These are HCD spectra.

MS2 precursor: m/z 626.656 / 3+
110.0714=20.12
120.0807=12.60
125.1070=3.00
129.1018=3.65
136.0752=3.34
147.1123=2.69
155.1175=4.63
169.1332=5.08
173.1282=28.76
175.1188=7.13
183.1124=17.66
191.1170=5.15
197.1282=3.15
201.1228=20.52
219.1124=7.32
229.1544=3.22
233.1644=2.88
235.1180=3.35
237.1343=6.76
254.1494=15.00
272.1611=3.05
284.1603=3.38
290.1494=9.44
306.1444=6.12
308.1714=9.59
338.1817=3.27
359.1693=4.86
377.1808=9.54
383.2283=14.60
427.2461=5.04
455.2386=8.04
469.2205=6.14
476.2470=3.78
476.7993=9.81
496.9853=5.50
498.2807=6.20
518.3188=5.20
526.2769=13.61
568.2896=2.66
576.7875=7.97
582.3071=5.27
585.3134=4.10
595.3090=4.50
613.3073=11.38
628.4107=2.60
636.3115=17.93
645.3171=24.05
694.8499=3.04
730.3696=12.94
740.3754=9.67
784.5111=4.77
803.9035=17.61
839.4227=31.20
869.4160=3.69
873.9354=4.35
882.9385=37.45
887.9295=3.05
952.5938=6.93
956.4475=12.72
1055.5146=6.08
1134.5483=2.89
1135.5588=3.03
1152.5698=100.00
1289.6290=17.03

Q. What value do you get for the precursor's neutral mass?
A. The value is 1876.946 Da, the product of (m/z − 1.00728) and 3.

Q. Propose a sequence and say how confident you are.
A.
#1 LSAFAVHPVSEGTLMYR [near certain]

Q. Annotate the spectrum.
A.
110.0714	Imm-H
120.0807	Imm-F
136.0752	Imm-Y
169.1332	PV-CO internal
173.1282	a2
175.1188	y1
183.1124	b2-H2O
191.1170	AF-CO internal
197.1282	PV internal
201.1228	b2
219.1124	AF internal
235.1180	HP internal
237.1343	VH internal
254.1494	b3-H2O
272.1611	b3
284.1603	PVS internal
290.1494	AFA internal
306.1444	SAF internal
308.1714	AVH internal
338.1817	y2
377.1808	SAFA internal
455.2386	FAVH internal
469.2205	y3
576.7875	y10++
582.3071	y4
636.3115	y11-H2O++
645.3171	y11++
694.8499	y12++
730.3696	y13++
740.3754	y6
803.9035	y14++
839.4227	y15++
869.4160	y7
873.9354	y16-H2O++
882.9385	y16++
956.4475	y8
1055.5146	y9
1134.5483	y10-H2O
1135.5588	y10-H2O isotope
1152.5698	y10
1289.6290	y11